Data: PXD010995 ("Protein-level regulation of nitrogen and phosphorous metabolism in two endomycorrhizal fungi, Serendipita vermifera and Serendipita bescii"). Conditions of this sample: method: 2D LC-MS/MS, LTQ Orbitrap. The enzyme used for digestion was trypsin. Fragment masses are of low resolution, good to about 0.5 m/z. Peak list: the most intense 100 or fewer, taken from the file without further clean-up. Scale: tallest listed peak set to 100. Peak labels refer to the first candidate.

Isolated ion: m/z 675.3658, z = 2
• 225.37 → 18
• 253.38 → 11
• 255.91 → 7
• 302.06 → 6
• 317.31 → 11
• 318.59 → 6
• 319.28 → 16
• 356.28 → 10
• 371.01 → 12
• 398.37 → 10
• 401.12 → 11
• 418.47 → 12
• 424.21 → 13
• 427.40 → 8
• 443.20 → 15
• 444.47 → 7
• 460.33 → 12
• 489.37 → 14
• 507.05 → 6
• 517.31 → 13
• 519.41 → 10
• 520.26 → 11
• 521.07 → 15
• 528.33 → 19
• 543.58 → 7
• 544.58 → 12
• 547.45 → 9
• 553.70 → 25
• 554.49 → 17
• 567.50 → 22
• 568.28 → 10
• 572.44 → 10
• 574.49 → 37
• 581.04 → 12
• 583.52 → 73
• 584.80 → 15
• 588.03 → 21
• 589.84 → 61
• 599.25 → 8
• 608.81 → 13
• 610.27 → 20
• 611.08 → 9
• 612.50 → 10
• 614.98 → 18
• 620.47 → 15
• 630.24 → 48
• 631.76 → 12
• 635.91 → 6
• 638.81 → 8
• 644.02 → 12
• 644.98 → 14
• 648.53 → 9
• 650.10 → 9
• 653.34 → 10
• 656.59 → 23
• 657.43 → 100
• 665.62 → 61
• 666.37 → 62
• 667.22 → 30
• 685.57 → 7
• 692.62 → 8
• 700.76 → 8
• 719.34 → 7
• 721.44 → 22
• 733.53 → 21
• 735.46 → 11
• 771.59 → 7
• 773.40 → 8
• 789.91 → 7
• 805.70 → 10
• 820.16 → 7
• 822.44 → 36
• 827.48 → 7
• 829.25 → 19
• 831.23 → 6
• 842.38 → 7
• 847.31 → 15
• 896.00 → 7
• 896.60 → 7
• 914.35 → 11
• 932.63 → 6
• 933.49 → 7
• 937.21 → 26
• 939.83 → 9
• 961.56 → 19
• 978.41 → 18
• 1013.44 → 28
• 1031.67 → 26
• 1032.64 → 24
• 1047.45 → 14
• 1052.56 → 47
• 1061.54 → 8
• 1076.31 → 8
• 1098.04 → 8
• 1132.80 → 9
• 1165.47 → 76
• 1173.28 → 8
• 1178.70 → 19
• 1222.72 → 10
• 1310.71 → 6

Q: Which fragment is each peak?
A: 319.28 = y3 +TAK | 519.41 = y5 +TV | 620.47 = y6 +T | 721.44 = y7 +T | 822.44 = y8 +T | 1052.56 = y10 +DD | 1165.47 = y11 +L | 583.52 = y11²⁺ | 528.33 = b5 | 932.63 = b9 | 1031.67 = b10 +V | 574.49 = y11-H2O²⁺ | 666.37 = prec-H2O²⁺

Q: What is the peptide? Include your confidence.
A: AILDDTTTTVTAK (firm)

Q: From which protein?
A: Uncharacterized protein (M408DRAFT_331829, A0A0C2X4N8), residues 123 to 135.